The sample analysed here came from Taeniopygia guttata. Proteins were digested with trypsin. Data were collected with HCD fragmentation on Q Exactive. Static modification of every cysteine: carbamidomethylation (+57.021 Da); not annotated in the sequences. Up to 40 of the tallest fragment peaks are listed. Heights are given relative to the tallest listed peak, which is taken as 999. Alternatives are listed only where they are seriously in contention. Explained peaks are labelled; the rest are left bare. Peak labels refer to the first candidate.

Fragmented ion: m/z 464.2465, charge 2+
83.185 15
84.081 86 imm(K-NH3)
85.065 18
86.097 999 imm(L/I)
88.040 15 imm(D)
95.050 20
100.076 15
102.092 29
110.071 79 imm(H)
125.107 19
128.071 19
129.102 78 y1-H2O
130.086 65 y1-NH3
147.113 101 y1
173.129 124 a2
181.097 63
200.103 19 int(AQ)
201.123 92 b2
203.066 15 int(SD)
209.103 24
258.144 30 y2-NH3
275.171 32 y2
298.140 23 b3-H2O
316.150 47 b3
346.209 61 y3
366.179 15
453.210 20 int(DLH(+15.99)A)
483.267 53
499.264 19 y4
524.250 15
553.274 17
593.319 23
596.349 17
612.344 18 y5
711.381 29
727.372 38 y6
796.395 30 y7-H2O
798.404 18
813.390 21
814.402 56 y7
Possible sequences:
#1 LSDLH(+15.99)AQK (70%)
#2 none of these (30%)
Neutral mass: 926.478 Da